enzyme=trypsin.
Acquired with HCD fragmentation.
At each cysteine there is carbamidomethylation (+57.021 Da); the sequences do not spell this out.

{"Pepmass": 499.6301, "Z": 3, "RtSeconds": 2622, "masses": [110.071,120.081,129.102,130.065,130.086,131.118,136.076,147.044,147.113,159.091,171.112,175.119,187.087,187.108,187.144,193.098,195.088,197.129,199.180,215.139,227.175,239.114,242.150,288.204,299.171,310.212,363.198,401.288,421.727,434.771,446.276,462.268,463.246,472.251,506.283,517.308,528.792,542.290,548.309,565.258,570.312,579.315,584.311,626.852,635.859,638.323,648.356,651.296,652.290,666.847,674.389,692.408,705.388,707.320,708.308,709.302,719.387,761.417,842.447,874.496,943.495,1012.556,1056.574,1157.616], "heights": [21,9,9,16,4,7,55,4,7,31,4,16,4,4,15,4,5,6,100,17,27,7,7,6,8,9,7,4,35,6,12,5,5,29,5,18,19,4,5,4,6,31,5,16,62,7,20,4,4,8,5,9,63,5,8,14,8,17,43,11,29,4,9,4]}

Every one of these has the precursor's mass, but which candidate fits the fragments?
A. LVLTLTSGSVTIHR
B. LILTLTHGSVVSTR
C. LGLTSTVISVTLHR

Choice B (LILTLTHGSVVSTR). Matched b and y ions by option: 2 for A, 14 for B and 3 for C.

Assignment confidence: 99%
Fragment annotation: 110.07 = imm(H) | 175.12 = y1 | 187.11 = int SV | 187.14 = int LT-CO | 195.09 = int HG | 197.13 = int LT-H2O | 199.18 = a2 | 215.14 = int LT | 227.18 = b2 | 239.11 = int TH | 363.20 = y3 | 421.73 = y8²⁺ | 462.27 = y4 | 463.25 = y9-H2O²⁺ | 472.25 = y9²⁺ | 528.79 = y10²⁺ | 570.31 = y11-H2O²⁺ | 579.32 = y11²⁺ | 626.85 = y12-H2O²⁺ | 635.86 = y12²⁺ | 705.39 = y7 | 842.45 = y8 | 943.50 = y9 | 1056.57 = y10 | 1157.62 = y11